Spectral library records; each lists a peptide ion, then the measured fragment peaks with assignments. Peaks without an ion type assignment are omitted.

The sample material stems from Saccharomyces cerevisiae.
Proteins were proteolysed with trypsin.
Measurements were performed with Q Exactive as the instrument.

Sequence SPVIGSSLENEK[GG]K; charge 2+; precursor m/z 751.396
129.102,80 y1-18
130.086,30 y1-17
147.112,86 y1
157.097,275 a2
169.133,73 internal PV-28
185.092,461 b2
197.128,101 internal PV
266.150,130 b3-18
284.160,949 b3
369.250,189 a4
379.233,24 b4-18
389.250,199 y2
397.243,195 b4
454.262,74 b5
500.280,28 y3-18
518.291,42 y3
541.300,27 b6
632.334,140 y4
707.878,34 y12^2
761.373,116 y5
874.461,95 y6
961.490,115 y7
1048.533,209 y8
1087.528,80 y9-18
1088.518,95 y9-17
1105.545,999 y9
1218.630,497 y10
1317.702,140 y11
Conf.: 0.90

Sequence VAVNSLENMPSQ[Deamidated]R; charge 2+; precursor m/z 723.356
102.055,123 immonium E
143.118,428 a2
171.112,973 b2
175.118,358 y1
202.081,95 internal NS
214.118,134 internal VN
270.179,115 b3
488.246,999 y4
619.289,166 y5
733.331,608 y6
862.371,702 y7
975.450,502 y8
1062.486,529 y9
1176.525,568 y10
Conf.: 0.95

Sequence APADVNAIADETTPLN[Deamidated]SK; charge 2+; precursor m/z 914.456
129.101,77 y1-18
141.102,159 a2
147.112,90 y1
169.097,131 b2
234.144,505 y2
284.123,330 internal PAD
349.168,300 y3
355.159,449 b4
383.190,132 internal PADV
426.232,429 a5
454.227,117 b5
551.238,120 b6-17
559.306,999 y5
568.274,166 b6
639.307,139 b7
660.358,97 y6
761.397,108 y7
1005.466,111 y9
1076.511,358 y10
1189.594,102 y11
Conf.: 0.98

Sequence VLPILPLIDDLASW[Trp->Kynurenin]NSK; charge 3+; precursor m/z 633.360
183.149,705 internal LP-28
185.164,697 a2
201.122,80 internal ID-28
211.143,999 internal LP
213.159,220 b2
229.117,80 internal ID
231.062,63 internal DD
234.144,301 y2
310.212,82 b3
324.228,614 internal LPI
331.158,72 y3-17
344.144,197 internal IDD
348.188,154 y3
421.280,154 internal PILP
423.296,199 b4
439.252,187 internal PLID
534.365,477 internal PILPL
536.378,198 b5
538.262,82 y4
554.281,405 internal PLIDD
625.291,731 y5
647.447,165 internal PILPLI
667.362,59 internal PLIDDL
678.318,59 y6-18
696.328,746 y6
809.409,75 y7
924.443,166 y8
1039.465,262 y9
1152.551,73 y10
1362.681,266 y12
Conf.: 0.90